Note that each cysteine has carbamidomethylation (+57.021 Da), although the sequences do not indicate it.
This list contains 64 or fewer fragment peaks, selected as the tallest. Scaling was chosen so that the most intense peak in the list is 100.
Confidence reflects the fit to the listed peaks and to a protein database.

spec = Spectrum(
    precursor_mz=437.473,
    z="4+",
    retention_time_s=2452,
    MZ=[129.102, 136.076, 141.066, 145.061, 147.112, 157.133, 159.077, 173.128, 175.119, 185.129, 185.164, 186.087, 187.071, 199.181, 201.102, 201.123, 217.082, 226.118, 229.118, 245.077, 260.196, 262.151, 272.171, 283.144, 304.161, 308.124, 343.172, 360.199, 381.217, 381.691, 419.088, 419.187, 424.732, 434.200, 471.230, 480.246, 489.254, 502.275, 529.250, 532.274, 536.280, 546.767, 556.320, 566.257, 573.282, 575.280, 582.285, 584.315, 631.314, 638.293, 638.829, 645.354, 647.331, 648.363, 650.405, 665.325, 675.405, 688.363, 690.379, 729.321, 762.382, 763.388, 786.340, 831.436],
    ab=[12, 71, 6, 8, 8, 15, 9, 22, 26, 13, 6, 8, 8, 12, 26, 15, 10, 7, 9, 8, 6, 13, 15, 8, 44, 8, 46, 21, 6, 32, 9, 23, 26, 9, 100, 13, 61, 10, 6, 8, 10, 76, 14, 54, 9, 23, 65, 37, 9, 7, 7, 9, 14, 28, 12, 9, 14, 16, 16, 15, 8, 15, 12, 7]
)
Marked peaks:
- y1 +R, 175.12
- y6^2, 381.22
- y7^2 +S, 424.73
- y8^2 +E, 489.25
- y9^2 +D, 546.77
- y10^2 +A, 582.29
- y11^2 +L, 638.83
- b3 +RAD, 343.17
- b4 +Q, 471.23
- b5 +L, 584.32
- y4-NH3, 502.28
- y5-NH3, 631.31
- y7-NH3, 831.44
- y8-H2O^2, 480.25
- y10-H2O^2, 573.28
- a5, 556.32
Peptide matches:
1. RADQLADESLESTRR, confident, 99%
Calculated mass: 1745.8656 Da
Share of listed intensity explained: 41%
Observed mass: 1745.863 Da
Likely interfering peptide: SGYFDER (2+), giving b2 145.06, y2 304.16, b3 308.12, y3 419.19, y4 566.26, y5 729.32, y6 786.34

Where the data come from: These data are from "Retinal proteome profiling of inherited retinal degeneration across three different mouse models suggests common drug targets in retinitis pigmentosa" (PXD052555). Biological source: Mus musculus. Recorded for this sample: material: retina; genotype: wild type; health: healthy; time: postnatal day 38; setting: dark rearing to postnatal day 28, then cyclic light rearing for 9 days; sex: male. Digestion: trypsin. Which instrument and fragmentation? Q Exactive and HCD.